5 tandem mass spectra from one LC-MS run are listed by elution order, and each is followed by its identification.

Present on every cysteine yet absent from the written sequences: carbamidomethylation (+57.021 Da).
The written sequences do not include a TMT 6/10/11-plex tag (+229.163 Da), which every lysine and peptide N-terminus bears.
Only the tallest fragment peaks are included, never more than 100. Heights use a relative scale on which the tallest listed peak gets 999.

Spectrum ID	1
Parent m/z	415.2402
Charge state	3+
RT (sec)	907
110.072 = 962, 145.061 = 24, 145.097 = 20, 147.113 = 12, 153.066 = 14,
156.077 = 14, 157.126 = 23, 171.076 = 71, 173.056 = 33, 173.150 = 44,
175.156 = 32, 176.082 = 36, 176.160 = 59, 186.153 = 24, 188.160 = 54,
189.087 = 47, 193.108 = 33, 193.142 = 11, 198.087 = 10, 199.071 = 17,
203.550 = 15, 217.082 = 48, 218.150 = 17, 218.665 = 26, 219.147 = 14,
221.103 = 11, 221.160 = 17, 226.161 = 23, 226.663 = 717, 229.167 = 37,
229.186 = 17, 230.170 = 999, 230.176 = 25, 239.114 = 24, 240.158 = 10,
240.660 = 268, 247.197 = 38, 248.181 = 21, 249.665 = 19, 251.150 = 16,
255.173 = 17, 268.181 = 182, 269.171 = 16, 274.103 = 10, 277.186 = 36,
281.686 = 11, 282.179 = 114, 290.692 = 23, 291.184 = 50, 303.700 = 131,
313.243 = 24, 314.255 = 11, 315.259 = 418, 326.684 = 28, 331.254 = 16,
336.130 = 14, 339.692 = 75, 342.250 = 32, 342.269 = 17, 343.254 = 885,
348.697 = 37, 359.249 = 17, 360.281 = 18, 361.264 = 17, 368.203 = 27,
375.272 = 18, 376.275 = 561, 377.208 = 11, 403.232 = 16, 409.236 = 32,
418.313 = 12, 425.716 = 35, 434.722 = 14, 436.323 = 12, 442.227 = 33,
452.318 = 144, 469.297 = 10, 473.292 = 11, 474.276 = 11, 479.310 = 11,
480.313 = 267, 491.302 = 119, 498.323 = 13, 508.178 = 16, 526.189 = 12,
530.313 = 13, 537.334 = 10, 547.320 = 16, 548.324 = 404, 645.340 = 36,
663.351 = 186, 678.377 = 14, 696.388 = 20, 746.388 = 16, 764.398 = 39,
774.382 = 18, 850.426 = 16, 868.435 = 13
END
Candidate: LHTDGDK - 0.99
Share of listed intensity explained: 73%
Organism: Homo sapiens
Cleavage: one end was not made by the enzyme
Residues whose order the peaks leave open: none
Fragment matches:
376.28,y1 +K
491.30,y2 +D
548.32,y3 +G
663.35,y4 +D
764.40,y5 +T
343.25,b1 +L
480.31,b2 +H
240.66,b2²⁺
291.18,b3²⁺ +T
696.39,b4 +D
348.70,b4²⁺
377.21,b5²⁺ +G
868.44,b6 +D
434.72,b6²⁺
359.25,y1-NH3
473.29,y2-H2O
474.28,y2-NH3
530.31,y3-H2O
645.34,y4-H2O
746.39,y5-H2O
442.23,y6-H2O²⁺
282.18,b3-H2O²⁺
678.38,b4-H2O
339.69,b4-H2O²⁺
368.20,b5-H2O²⁺
850.43,b6-H2O
425.72,b6-H2O²⁺
315.26,a1
452.32,a2
409.24,p-H2O³⁺
145.06,internal-DG-CO
173.06,internal-DG
189.09,internal-TD-CO
199.07,internal-TD-H2O
217.08,internal-TD
221.10,internal-HT-H2O
239.11,internal-HT
274.10,internal-TDG
110.07,imm H
230.17,intact tag

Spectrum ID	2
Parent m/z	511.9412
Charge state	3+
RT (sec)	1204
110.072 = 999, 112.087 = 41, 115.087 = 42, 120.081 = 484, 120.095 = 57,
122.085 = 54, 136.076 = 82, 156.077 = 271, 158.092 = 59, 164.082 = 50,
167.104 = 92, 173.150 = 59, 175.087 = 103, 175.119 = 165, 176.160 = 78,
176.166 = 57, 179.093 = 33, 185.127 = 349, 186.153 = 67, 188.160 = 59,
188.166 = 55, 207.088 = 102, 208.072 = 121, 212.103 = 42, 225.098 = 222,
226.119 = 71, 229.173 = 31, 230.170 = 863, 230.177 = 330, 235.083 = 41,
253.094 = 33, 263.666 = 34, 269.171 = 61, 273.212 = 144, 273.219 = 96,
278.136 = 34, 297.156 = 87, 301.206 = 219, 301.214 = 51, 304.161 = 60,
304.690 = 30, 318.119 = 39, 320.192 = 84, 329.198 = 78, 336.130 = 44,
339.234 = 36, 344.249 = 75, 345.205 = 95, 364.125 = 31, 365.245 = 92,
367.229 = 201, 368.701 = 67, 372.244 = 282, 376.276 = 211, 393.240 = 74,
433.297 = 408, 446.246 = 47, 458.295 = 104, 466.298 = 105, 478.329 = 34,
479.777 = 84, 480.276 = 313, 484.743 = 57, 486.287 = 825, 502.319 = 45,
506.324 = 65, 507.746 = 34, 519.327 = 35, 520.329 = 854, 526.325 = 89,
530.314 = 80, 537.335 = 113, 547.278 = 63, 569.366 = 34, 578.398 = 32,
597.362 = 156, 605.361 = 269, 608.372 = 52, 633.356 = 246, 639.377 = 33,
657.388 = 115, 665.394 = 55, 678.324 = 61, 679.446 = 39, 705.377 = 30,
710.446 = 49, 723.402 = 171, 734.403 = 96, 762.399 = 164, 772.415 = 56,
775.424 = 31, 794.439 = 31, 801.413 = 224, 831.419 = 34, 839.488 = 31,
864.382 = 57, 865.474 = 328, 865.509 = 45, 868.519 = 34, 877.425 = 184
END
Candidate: AANFEN(deam)HSGK - 0.99
Share of listed intensity explained: 54%
Organism: Homo sapiens
Residues whose order the peaks leave open: none
Fragment matches:
376.28,y1 +K
433.30,y2 +G
520.33,y3 +S
657.39,y4 +H
329.20,y4²⁺
772.42,y5 +N(deam)
301.21,b1 +A
372.24,b2 +A
486.29,b3 +N
633.36,b4 +F
762.40,b5 +E
877.43,b6 +N(deam)
507.75,b7²⁺ +H
502.32,y3-H2O
639.38,y4-H2O
320.19,y4-H2O²⁺
273.21,a1
344.25,a2
458.30,a3
605.36,a4
734.40,a5
207.09,internal-HS-H2O
225.10,internal-HS
253.09,internal-N(deam)H
110.07,imm H
120.08,imm F
230.17,intact tag

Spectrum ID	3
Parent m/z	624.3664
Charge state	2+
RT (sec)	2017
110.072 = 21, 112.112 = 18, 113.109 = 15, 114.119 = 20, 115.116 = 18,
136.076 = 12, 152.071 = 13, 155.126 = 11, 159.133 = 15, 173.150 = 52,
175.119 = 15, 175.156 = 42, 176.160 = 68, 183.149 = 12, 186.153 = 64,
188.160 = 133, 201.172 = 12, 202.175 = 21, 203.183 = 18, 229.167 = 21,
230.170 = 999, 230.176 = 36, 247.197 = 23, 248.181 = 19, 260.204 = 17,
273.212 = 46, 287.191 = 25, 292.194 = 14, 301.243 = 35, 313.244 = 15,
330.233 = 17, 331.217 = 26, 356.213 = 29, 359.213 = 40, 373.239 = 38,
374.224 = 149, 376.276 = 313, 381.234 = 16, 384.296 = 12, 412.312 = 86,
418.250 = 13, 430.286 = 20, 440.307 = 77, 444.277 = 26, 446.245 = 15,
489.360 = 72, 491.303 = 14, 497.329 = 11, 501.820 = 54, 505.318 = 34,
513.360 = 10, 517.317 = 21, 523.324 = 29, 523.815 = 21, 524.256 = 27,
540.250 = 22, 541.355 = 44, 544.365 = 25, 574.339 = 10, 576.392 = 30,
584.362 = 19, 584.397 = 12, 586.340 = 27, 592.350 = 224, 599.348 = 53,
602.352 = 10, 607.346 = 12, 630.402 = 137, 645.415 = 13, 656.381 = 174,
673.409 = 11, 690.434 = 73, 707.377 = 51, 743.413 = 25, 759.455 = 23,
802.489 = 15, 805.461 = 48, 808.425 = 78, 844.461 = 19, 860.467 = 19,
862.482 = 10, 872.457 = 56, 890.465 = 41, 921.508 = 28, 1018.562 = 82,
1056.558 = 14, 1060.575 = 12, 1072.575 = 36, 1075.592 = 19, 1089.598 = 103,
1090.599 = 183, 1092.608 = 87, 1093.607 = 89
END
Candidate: PLTDSEK - 0.99
Share of listed intensity explained: 45%
Organism: Homo sapiens
Residues whose order the peaks leave open: none
Fragment matches:
376.28,y1 +K
505.32,y2 +E
592.35,y3 +S
707.38,y4 +D
808.43,y5 +T
921.51,y6 +L
440.31,b2 +PL
541.36,b3 +T
656.38,b4 +D
743.41,b5 +S
872.46,b6 +E
574.34,y3-H2O
412.31,a2
513.36,a3
844.46,a6
230.17,intact tag

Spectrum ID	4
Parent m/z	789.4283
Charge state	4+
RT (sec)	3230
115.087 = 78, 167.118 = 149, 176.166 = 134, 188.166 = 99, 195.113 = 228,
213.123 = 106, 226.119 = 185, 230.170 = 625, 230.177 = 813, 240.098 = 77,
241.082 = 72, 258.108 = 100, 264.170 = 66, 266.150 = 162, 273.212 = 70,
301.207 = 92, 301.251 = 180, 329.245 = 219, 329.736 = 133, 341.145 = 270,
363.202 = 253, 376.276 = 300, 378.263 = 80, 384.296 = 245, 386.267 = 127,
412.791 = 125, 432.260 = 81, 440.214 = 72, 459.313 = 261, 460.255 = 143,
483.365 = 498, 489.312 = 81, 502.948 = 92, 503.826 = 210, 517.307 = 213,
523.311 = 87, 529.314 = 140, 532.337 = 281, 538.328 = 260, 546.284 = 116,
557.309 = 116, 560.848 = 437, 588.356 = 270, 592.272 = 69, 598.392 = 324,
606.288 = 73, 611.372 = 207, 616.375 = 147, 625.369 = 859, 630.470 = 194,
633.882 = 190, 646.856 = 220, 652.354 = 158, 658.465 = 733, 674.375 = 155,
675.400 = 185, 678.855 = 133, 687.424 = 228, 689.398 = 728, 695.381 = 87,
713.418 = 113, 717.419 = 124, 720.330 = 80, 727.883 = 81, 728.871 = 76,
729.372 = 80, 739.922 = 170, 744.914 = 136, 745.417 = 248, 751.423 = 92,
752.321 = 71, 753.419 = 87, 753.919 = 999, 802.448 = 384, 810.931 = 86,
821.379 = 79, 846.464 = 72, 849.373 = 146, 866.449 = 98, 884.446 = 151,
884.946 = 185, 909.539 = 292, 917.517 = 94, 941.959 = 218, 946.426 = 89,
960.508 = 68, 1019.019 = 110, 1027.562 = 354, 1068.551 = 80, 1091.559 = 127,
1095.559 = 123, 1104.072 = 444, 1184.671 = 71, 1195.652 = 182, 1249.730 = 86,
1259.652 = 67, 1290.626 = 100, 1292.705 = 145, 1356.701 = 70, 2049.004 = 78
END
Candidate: AKPPPGGGEQEPPPPPAPQDVEM(ox)K with an M+1 precursor - 0.99
Share of listed intensity explained: 53%
Organism: Homo sapiens
Residues whose order the peaks leave open: P4-G6, P16-A17, P18-Q19
Fragment matches:
376.28,y1 +K
523.31,y2 +M(ox)
652.35,y3 +E
751.42,y4 +V
866.45,y5 +D
1091.56,y7 +PQ
546.28,y7²⁺
1259.65,y9 +PA
1356.70,y10 +P
678.86,y10²⁺
301.21,b1 +A
658.47,b2 +K
329.74,b2²⁺
378.26,b3²⁺ +P
503.83,b6²⁺ +PPG
532.34,b7²⁺ +G
560.85,b8²⁺ +G
1249.73,b9 +E
625.37,b9²⁺
689.40,b10²⁺ +Q
753.92,b11²⁺ +E
802.45,b12²⁺ +P
459.31,y2-CH4SO
588.36,y3-CH4SO
687.42,y4-CH4SO
1027.56,y7-CH4SO
1195.65,y9-CH4SO
1292.71,y10-CH4SO
646.86,y10-CH4SO²⁺
744.91,b11-H2O²⁺
273.21,a1
630.47,a2
266.15,internal-PPA
341.15,internal-PQD
363.20,internal-PPPA
440.21,internal-PQDV
460.26,internal-PPPPA
557.31,internal-PPPPPA
606.29,internal-PPAPQD
230.17,intact tag
745.42,b11-H2O²⁺ 13C

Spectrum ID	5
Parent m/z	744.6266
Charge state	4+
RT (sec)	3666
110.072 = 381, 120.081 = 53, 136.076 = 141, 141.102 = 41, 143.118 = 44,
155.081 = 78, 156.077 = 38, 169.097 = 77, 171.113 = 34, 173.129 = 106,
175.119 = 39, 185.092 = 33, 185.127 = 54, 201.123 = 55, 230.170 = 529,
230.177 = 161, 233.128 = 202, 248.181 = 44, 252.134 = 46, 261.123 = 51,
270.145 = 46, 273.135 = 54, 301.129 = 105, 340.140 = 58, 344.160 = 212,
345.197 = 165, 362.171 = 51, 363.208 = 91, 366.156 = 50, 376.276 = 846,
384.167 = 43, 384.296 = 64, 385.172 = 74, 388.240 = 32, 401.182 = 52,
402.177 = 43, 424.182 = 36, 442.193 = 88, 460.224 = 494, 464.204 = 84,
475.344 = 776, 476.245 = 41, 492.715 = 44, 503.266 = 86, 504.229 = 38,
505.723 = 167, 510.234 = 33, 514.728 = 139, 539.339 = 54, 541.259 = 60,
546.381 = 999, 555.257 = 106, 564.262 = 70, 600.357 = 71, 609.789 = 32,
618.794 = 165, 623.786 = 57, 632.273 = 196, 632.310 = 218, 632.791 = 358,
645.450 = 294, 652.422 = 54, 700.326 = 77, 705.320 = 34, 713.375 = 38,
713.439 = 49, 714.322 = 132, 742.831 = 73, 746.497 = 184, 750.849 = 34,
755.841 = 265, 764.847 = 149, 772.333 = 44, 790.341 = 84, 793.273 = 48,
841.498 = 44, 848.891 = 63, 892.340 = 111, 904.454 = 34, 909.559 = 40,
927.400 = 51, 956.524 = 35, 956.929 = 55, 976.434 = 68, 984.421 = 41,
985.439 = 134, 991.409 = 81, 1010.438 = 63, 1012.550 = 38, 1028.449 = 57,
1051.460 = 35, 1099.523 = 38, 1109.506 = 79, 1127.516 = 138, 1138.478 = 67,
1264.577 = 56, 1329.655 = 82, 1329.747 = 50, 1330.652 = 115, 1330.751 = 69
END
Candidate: DN(deam)GDGTHTVHYTPATDGPYTVAVK - 0.99
Share of listed intensity explained: 76%
Organism: Homo sapiens
Residues whose order the peaks leave open: G3-D4, G5-T6, P13-A14, T15-D16
Fragment matches:
376.28,y1 +K
475.34,y2 +V
546.38,y3 +A
645.45,y4 +V
746.50,y5 +T
909.56,y6 +Y
345.20,b1 +D
460.22,b2 +N(deam)
632.27,b4 +GD
790.34,b6 +GT
927.40,b7 +H
464.20,b7²⁺
1028.45,b8 +T
514.73,b8²⁺
1127.52,b9 +V
564.26,b9²⁺
1264.58,b10 +H
632.79,b10²⁺
714.32,b11²⁺ +Y
764.85,b12²⁺ +T
510.23,b12³⁺
848.89,b14²⁺ +PA
956.93,b16²⁺ +TD
985.44,b17²⁺ +G
772.33,b6-H2O
1010.44,b8-H2O
505.72,b8-H2O²⁺
1109.51,b9-H2O
555.26,b9-H2O²⁺
623.79,b10-H2O²⁺
705.32,b11-H2O²⁺
755.84,b12-H2O²⁺
976.43,b17-H2O²⁺
1099.52,a9
141.10,internal-PA-CO
143.12,internal-VA-CO
155.08,internal-GP
169.10,internal-PA
171.11,internal-VA
173.13,internal-TV-CO
201.12,internal-TV
233.13,internal-PY-CO
252.13,internal-TPA-H2O
261.12,internal-PY
270.15,internal-TPA
273.14,internal-HY-CO
301.13,internal-HY
344.16,internal-YTP-H2O
362.17,internal-YTP
384.17,internal-HYT-H2O
385.17,internal-PATD
402.18,internal-HYT
442.19,internal-PATDG
110.07,imm H
136.08,imm Y
230.17,intact tag

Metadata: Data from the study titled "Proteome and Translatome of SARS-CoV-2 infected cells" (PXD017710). The sample was prepared from Homo sapiens. Human cells were infected with SARS-CoV-2 and their proteome and translatome were profiled at 2, 6, 10 and 24 hours after infection. Samples were multiplexed with TMT labelling, with a bridge channel of control sample, and the pooled multiplex was fractionated by high-pH reversed-phase chromatography. Digestion protease: trypsin. For these measurements the instrument was Q Exactive HF and fragmentation was done by HCD.